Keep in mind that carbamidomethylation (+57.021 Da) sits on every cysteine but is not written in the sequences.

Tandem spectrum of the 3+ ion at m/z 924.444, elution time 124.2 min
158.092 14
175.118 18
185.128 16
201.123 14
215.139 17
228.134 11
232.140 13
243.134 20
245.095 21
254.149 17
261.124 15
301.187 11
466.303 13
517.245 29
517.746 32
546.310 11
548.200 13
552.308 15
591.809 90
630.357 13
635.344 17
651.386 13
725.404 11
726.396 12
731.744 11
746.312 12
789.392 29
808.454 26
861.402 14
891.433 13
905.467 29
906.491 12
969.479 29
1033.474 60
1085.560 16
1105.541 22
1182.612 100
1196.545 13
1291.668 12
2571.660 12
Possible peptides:
  NAPGVIVIDNPQNNEYPM[+15.9949]PIM[+15.9949]AEGR [90%]
Theoretical neutral mass: 2770.3055 Da
Explained intensity: 36%
Bonds covered: 7 of 24
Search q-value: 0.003
Organism: Aquifex aeolicus
Neutral mass: 2770.310 Da
Order taken from the database: N1-I6, I8-E15, P17-M18, P19-E23
Peaks accounted for:
m/z 158.092: a2
m/z 175.118: y1
m/z 232.140: y2
m/z 254.149: internal-PGV
m/z 466.303: internal-PGVIV
m/z 517.245: y9++
m/z 517.746: y9++ 13C
m/z 552.308: b6
m/z 651.386: b7
m/z 746.312: internal-PQNNEY
m/z 789.392: y7
m/z 969.479: y9-CH4SO
m/z 1033.474: y9
m/z 1196.545: y10

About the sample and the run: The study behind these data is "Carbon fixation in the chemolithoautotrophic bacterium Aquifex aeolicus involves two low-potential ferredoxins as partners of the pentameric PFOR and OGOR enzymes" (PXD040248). Source species: Aquifex aeolicus. Sample conditions: strain: VF5; material: cells; medium: SME mineral medium with thiosulfate under H2/CO2; time: late exponential phase; extract: total protein extract (5% SDS), S-Trap digestion. Protease: trypsin. How were the spectra acquired? On Q Exactive, using HCD.